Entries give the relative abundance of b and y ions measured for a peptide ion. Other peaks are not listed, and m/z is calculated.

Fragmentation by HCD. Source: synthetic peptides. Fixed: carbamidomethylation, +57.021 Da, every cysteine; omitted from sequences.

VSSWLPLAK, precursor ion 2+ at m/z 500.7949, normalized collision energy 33
147.113/4.0 = y1+
187.108/16.0 = b2+
218.150/12.0 = y2+
331.234/4.0 = y3+
364.229/1.0 = y6++
428.287/100.0 = y4+
541.371/27.0 = y5+
727.450/14.0 = y6+
814.482/25.0 = y7+
901.514/27.0 = y8+

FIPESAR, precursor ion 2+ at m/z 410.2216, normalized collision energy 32
175.119/10.0 = y1+
246.156/1.0 = y2+
261.160/4.0 = b2+
280.145/52.0 = y5++
333.188/26.0 = y3+
462.231/29.0 = y4+
559.283/100.0 = y5+

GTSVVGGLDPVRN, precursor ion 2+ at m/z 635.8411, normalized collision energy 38
159.076/5.0 = b2+
246.108/5.0 = b3+
289.162/4.0 = y2+
345.177/9.0 = b4+
485.283/100.0 = y4+
600.310/7.0 = y5+
713.394/7.0 = y6+
770.416/10.0 = y7+
827.437/51.0 = y8+
926.505/28.0 = y9+
1025.574/2.0 = y10+
1112.606/2.0 = y11+

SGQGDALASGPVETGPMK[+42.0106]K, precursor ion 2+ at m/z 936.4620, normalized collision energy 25
147.113/4.0 = y1+
273.119/3.0 = b3+
445.168/10.0 = b5+
516.205/11.0 = b6+
545.312/9.0 = y4+
602.333/19.0 = y5+
629.289/24.0 = b7+
700.326/25.0 = b8+
703.381/18.0 = y6+
787.358/18.0 = b9+
800.406/7.0 = y16++
832.423/18.0 = y7+
844.380/5.0 = b10+
864.435/9.0 = y17++
1028.544/34.0 = y9+
1040.501/4.0 = b12+
1085.566/63.0 = y10+
1169.543/3.0 = b13+
1172.598/94.0 = y11+
1243.635/100.0 = y12+
1270.591/4.0 = b14+
1356.719/30.0 = y13+
1427.756/14.0 = y14+
1599.805/3.0 = y16+

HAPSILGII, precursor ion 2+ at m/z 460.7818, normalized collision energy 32
132.102/38.0 = y1+
209.103/31.0 = b2+
245.186/12.0 = y2+
310.182/12.0 = b6++
338.692/5.0 = b7++
393.188/6.0 = b4+
506.272/55.0 = b5+
619.356/12.0 = b6+
676.378/100.0 = b7+
789.462/16.0 = b8+

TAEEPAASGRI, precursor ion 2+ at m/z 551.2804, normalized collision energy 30
132.102/3.0 = y1+
173.092/33.0 = b2+
302.135/26.0 = b3+
336.195/32.0 = y7++
345.224/4.0 = y3+
431.177/12.0 = b4+
432.257/8.0 = y4+
503.294/10.0 = y5+
574.331/8.0 = y6+
671.383/100.0 = y7+
800.426/16.0 = y8+
929.469/16.0 = y9+

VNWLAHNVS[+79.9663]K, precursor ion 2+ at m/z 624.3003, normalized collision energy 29
147.113/10.0 = y1+
214.119/100.0 = b2+
400.198/90.0 = b3+
513.282/11.0 = b4+
517.745/10.0 = y8++
527.223/7.0 = y4+
574.766/6.0 = y9++
664.281/11.0 = y5+
721.378/14.0 = b6+
735.319/19.0 = y6+
835.421/14.0 = b7+
848.403/13.0 = y7+
934.489/14.0 = b8+
1034.482/14.0 = y8+

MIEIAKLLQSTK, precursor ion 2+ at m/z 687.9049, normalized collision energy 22
147.113/35.0 = y1+
245.132/53.0 = b2+
335.193/39.0 = y3+
374.174/73.0 = b3+
463.251/36.0 = y4+
487.258/23.0 = b4+
501.321/19.0 = y9++
558.296/31.0 = b5+
565.843/100.0 = y10++
576.335/40.0 = y5+
622.385/20.0 = y11++
689.419/55.0 = y6+
799.475/28.0 = b7+
817.514/46.0 = y7+
888.551/52.0 = y8+
912.559/44.0 = b8+
1001.635/38.0 = y9+
1040.617/18.0 = b9+
1130.678/35.0 = y10+
1228.697/20.0 = b11+